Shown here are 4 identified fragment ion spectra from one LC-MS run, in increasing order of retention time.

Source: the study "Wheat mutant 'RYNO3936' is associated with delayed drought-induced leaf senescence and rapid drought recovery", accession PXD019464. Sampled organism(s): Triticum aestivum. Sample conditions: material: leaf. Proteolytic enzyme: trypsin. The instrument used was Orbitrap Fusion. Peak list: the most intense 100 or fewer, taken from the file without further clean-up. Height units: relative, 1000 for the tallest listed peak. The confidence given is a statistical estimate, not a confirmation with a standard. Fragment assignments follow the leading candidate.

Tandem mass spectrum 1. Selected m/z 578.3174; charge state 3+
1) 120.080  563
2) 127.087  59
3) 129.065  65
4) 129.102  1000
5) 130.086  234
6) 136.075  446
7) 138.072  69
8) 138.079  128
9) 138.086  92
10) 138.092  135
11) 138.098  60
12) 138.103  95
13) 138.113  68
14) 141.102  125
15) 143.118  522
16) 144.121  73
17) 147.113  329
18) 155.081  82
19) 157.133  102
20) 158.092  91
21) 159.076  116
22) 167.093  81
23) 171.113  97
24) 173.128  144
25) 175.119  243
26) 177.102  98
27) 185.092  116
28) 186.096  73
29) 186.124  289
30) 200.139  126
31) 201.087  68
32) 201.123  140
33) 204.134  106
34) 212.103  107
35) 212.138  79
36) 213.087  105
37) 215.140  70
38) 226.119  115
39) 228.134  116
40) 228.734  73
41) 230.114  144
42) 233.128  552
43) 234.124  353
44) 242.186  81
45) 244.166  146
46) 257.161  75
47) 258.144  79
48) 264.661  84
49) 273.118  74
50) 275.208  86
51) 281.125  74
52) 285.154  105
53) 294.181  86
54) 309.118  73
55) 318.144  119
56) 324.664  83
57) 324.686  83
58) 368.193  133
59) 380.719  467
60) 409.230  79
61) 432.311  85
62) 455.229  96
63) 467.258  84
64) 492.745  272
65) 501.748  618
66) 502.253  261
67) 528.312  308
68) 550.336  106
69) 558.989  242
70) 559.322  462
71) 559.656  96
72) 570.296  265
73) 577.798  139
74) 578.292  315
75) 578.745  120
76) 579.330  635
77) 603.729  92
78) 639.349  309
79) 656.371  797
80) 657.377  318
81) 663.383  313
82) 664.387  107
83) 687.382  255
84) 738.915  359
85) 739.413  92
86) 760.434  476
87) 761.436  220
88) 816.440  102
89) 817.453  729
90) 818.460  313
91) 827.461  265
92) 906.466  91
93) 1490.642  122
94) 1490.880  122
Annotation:
mz,ion
120.080,imm(F)
129.102,y1-18
130.086,y1-17
136.075,imm(Y)
147.113,y1
212.103,int GPG
264.661,b5(2+)
294.181,y2
318.144,int PYG
368.193,int PGGGV
380.719,y8(2+)
409.230,y9(2+)
467.258,int PGGGVV
528.312,b5
639.349,b6-17
656.371,b6
657.377,b6 M+1
663.383,y7
664.387,y7 M+1
760.434,y8
761.436,y8 M+1
817.453,y9
818.460,y9 M+1
Candidate: KVQTAQPYGPGGGVVFK
Reliability: 90%
Next best: none
Error: -0.3 ppm
Intensity explained: 40%
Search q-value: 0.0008
Order not fixed by the main ion series: K1-A5, P7-Y8, G11-V15

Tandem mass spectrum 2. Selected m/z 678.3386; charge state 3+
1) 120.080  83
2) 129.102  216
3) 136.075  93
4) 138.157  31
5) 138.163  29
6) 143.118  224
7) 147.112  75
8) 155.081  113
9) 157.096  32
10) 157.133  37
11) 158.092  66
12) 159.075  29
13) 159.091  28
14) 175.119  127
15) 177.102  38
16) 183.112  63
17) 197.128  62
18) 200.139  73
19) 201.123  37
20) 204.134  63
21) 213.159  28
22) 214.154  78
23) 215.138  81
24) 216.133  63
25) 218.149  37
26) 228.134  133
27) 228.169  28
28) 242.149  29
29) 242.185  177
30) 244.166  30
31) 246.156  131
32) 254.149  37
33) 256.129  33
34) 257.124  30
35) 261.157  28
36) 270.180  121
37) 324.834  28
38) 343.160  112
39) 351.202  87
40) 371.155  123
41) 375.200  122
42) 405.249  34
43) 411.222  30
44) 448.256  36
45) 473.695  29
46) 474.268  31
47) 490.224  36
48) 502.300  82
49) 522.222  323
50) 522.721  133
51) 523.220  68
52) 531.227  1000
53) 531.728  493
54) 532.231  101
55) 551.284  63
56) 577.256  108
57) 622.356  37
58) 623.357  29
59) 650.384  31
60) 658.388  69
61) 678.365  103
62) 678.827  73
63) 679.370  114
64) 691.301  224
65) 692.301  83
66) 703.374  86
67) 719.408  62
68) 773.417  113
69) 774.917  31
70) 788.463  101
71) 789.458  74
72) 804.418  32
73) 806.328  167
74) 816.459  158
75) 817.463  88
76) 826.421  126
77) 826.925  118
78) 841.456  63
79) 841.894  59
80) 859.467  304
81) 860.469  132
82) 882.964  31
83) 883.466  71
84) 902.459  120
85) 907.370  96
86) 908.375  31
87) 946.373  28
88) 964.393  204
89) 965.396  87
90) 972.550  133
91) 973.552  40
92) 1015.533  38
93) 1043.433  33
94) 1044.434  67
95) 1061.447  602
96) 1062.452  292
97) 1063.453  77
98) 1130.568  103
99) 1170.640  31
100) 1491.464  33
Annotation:
mz,ion
129.102,a2
155.081,int GP
157.096,b2
158.092,y1-17
159.075,int GT
175.119,y1
183.112,int LS-18
201.123,int LS
228.134,int GGL
246.156,y2
254.149,b3
256.129,int PGT
351.202,b4
371.155,int PGTD
375.200,y3
405.249,int PPPL
448.256,b5
473.695,y9-18(2+)
490.224,y4
502.300,int PPPPL
522.222,y10-18(2+)
522.721,y10-18(2+) M+1
523.220,y10-18(2+) M+2
531.227,y10(2+)
531.728,y10(2+) M+1
532.231,y10(2+) M+2
577.256,y5
658.388,b7
691.301,y6
692.301,y6 M+1
806.328,y7
841.456,b10-18
841.894,y17(2+)
859.467,b10
860.469,b10 M+1
907.370,y8
908.375,y8 M+1
946.373,y9-18
964.393,y9
965.396,y9 M+1
972.550,b11
973.552,b11 M+1
1043.433,y10-18
1061.447,y10
1062.452,y10 M+1
1063.453,y10 M+2
Candidate: VGPPPPLSGGLPGTDNSDEAR
Reliability: 99%
Next best: none
Error: +3.8 ppm
Intensity explained: 64%
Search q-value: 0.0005
Order not fixed by the main ion series: V1-G2, P6-L7, S8-G10

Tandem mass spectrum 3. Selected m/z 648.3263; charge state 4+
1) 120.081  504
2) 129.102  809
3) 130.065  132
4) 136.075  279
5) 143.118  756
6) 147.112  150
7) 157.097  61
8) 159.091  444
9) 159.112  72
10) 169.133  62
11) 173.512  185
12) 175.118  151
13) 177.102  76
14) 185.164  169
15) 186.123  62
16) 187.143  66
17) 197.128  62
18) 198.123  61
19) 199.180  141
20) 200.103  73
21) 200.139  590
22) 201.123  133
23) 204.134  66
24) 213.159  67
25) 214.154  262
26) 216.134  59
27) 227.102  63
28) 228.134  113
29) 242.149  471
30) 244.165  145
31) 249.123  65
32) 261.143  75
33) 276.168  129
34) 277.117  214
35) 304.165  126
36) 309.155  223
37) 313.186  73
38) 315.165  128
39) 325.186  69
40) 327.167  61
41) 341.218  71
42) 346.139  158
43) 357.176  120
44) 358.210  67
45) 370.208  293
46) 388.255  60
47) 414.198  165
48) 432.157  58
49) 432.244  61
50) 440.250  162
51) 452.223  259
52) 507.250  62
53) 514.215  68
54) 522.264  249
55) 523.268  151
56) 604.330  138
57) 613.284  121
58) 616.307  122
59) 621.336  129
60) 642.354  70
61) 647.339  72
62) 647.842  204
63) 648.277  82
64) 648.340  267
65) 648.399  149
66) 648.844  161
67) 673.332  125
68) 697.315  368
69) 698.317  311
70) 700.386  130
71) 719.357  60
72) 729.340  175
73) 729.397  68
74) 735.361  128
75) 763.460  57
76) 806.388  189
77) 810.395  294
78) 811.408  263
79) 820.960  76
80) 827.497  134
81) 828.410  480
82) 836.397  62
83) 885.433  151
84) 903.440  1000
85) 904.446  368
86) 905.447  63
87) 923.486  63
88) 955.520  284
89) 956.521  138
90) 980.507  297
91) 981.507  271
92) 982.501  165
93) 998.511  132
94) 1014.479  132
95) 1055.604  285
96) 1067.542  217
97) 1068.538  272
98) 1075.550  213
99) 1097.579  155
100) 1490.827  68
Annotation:
mz,ion
120.081,imm(F)
129.102,y1-18
147.112,y1
157.097,b3(2+)
198.123,b2-18
200.139,y2-18
201.123,y2-17
216.134,b2
242.149,int LGA
304.165,int GVF
313.186,b3
315.165,int SVQ
325.186,int VQP
357.176,int DLGA
388.255,y4
452.223,y9(2+)
507.250,y10-18(2+)
514.215,int PETGE
604.330,y6
613.284,int PETGEV
719.357,y7
729.340,b7
806.388,y8
810.395,b8-18
828.410,b8
885.433,y9-18
903.440,y9
904.446,y9 M+1
905.447,y9 M+2
923.486,b9-18
980.507,b10-18
981.507,b10-18 M+1
998.511,b10
1014.479,y10-17
1097.579,b11
Candidate: SKPETGEVIGVFESVQPSDTDLGAK
Reliability: 98%
Next best: none
Error: -1.9 ppm
Intensity explained: 43%
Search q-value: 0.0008
Order not fixed by the main ion series: S1-K2, E4-E7, I9-G10, F12-Q16, T20-D21, L22-A24

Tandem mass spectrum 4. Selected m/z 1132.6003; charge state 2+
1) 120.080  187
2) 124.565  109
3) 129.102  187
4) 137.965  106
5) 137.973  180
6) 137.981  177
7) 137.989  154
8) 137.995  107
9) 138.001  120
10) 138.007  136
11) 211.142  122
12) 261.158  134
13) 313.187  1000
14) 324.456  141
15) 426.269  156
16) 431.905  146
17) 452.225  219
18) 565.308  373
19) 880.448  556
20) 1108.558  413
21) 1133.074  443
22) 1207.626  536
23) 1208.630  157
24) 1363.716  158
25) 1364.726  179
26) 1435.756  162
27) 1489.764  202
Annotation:
mz,ion
120.080,imm(F)
261.158,int LF
313.187,b3
426.269,b4
452.225,y3
565.308,y4
880.448,y7
1108.558,y9
1207.626,y10
1208.630,y10 M+1
1363.716,y12
1364.726,y12 M+1
Candidate: LAQLFEQAGVVEVSEVIYNR
Reliability: 90%
Next best: none
Error: +0.5 ppm
Intensity explained: 62%
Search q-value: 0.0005
Order not fixed by the main ion series: L1-Q3, F5-A8, G9-V10, E12-V13, S14-V16, Y18-R20